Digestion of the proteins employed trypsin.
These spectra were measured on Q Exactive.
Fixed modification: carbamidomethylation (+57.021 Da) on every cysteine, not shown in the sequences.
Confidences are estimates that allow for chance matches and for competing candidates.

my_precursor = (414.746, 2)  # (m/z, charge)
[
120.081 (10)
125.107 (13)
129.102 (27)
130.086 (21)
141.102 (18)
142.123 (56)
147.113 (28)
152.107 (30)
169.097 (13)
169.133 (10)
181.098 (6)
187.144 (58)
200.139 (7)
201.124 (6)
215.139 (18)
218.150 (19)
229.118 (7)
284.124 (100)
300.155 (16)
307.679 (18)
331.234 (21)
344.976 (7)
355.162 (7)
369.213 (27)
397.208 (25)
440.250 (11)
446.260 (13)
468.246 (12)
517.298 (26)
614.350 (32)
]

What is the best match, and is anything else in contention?
LTPADLAK
Conf.: 99%

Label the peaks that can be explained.
* 129.10 = y1-18
* 130.09 = y1-17
* 147.11 = y1
* 187.14 = a2
* 200.14 = y2-18
* 201.12 = y2-17
* 215.14 = b2
* 218.15 = y2
* 284.12 = PAD internal
* 300.16 = ADL internal
* 307.68 = y6^2
* 331.23 = y3
* 397.21 = PADL internal
* 446.26 = y4
* 468.25 = PADLA internal
* 517.30 = y5
* 614.35 = y6